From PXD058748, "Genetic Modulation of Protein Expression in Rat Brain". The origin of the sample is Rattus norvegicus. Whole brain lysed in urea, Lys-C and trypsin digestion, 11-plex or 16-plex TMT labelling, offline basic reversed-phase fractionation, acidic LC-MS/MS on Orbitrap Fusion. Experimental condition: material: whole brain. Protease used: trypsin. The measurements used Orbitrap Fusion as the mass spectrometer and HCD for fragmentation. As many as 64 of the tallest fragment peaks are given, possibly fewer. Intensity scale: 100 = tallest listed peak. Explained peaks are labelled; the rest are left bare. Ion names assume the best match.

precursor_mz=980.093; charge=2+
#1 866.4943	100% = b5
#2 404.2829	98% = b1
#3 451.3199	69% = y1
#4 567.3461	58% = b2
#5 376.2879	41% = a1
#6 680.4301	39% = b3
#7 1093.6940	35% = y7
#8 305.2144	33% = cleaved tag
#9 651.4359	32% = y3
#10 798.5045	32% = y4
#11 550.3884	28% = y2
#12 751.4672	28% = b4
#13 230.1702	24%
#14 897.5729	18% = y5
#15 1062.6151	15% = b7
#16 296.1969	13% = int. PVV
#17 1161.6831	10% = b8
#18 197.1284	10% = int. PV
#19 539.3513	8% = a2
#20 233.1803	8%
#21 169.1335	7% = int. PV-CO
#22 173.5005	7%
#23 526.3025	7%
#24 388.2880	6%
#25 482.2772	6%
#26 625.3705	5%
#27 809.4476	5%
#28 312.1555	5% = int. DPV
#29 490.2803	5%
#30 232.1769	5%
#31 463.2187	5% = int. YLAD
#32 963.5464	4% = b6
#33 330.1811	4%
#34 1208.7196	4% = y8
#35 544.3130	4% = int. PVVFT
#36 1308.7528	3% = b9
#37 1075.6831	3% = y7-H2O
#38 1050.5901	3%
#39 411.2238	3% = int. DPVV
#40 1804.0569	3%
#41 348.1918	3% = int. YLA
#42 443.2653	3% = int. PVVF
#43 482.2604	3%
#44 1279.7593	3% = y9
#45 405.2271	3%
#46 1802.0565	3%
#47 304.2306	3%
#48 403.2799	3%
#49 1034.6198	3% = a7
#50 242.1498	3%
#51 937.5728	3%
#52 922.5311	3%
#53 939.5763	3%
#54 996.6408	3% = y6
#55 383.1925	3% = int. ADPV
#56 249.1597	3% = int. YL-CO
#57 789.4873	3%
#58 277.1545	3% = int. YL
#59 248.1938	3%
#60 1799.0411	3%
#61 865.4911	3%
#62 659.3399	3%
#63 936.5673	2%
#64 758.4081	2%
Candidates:
1. (tmtpro)-VYLADPVVFTVK(tmtpro) (confidence 99%)
Mods: a TMTpro tag on the N-terminus and a TMTpro tag on K12 | Matched intensity: 85% | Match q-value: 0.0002 | Neutral mass: 1958.171 Da